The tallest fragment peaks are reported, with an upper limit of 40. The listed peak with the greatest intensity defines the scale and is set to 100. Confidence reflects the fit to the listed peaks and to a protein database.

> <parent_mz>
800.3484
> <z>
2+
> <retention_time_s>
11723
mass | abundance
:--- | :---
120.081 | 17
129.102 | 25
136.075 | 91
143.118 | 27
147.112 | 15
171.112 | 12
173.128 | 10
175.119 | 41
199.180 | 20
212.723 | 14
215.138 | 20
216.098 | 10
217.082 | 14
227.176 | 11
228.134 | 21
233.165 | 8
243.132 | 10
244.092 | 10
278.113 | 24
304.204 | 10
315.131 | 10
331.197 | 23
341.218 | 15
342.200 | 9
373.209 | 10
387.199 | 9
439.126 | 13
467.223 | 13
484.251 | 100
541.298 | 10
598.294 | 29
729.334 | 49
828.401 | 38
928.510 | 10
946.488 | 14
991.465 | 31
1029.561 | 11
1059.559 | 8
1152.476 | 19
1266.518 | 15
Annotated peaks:
  136.075 Y immonium
  143.118 a2
  171.112 b2
  175.119 y1
  278.113 internal-YN
  387.199 y3
  439.126 internal-YNC[Carboxymethyl]
  467.223 y4-NH3
  484.251 y4
  598.294 y5
  729.334 y6
  828.401 y7
  991.465 y8
  1152.476 y9
  1266.518 y10
Leading candidate: GIYNC[Carboxymethyl]YVMNPPDR
Confidence in the match: high
PTMs: carboxymethylation on C5 | Formula: C69H102N18O22S2 | Precursor mass error: -2.2 ppm | Matched intensity: 60% | Source protein: Sodium channel regulatory subunit beta-2 (SCN2B, A0A8I3WLU8) | Location: 123-135 | Taxon: Callithrix jacchus

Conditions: The study's record names Callithrix jacchus and Mus musculus. Recorded for this sample: health: normal; time: adult; extract: postsynaptic density fraction. The enzyme used for digestion was trypsin. How were the spectra acquired? On Q Exactive HF-X, using HCD.